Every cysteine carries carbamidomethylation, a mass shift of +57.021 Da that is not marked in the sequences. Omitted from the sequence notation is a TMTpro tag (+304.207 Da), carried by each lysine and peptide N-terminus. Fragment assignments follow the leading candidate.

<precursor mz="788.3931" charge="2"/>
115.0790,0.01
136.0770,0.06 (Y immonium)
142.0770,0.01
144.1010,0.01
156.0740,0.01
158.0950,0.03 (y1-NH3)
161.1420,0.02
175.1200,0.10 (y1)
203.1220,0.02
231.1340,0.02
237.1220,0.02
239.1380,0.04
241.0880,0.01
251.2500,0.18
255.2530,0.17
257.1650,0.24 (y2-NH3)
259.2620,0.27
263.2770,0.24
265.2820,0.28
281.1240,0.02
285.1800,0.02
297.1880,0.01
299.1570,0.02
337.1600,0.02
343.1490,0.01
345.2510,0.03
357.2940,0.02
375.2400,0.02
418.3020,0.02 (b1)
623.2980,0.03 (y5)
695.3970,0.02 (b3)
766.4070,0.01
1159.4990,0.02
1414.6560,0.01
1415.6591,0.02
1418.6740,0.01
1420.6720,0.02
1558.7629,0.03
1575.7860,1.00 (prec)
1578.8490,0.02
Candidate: INYEESMMVR
Chance of being right: 0.90
Alternative assignments: none in contention
Mods: only the fixed ones | Calculated monoisotopic mass: 1574.7757 Da | Precursor error: -2.6 ppm | Intensity explained: 48% | Backbone bonds with an ion: 4 of 9 | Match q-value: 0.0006 | Protein: Neuroguidin (Ngdn, G3HDG3) | Protein positions: 239-248 | Organism: Cricetulus griseus | Precursor neutral mass: 1574.772 Da | Order taken from the database: N2-Y3, S6-V9

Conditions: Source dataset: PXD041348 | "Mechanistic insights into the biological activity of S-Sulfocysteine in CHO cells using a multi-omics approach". The sample is from Cricetulus griseus. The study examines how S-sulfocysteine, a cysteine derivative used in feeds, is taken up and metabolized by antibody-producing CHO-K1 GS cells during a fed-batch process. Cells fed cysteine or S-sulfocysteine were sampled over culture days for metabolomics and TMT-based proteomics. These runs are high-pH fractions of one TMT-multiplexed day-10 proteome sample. Protease: trypsin. Measured on timsTOF Pro.